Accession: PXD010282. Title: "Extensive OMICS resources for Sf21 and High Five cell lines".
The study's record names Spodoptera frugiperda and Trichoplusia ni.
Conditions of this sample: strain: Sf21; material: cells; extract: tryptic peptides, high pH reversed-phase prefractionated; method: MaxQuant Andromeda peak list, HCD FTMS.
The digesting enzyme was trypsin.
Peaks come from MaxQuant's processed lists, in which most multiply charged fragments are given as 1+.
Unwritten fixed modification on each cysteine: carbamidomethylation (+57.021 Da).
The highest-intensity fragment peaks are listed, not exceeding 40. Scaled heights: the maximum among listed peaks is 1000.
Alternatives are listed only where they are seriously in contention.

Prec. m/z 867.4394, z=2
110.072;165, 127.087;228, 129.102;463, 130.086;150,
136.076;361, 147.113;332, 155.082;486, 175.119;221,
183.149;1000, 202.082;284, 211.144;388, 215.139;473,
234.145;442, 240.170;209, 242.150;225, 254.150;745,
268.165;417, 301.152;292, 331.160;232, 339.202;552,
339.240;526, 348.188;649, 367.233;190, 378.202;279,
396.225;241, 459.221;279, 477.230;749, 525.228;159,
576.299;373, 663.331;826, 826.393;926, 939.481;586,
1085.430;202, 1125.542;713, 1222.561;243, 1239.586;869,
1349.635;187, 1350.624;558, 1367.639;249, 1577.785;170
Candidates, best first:
1. VGPLQNGEIYSVENSK [almost certain]
Calculated monoisotopic mass: 1732.8632 Da | Intensity explained: 88% | Protein: SFRICE_008020 (LOC118269726, A0A2H1VTQ6) | Location: 201-216 | Order not fixed by the main ion series: V1-G2, G7-E8
Marked peaks:
ion	m/z
int(GP-CO)	127.087
a2	129.102
y1-NH3	130.086
Imm-Y	136.076
y1	147.113
int(GP)	155.082
int(PL-CO)	183.149
int(NS)	202.082
int(PL)	211.144
y2	234.145
int(LQ)	242.150
b3	254.150
int(GPL)	268.165
y3-NH3	331.160
int(PLQ)	339.202
a4	339.240
y3	348.188
b4	367.233
int(GPLQ)	396.225
y4-H2O	459.221
y4	477.230
y5	576.299
y6	663.331
y7	826.393
y8	939.481
y10	1125.542
y11-NH3	1222.561
y11	1239.586
y12-H2O	1349.635
y12-NH3	1350.624
y12	1367.639
y14	1577.785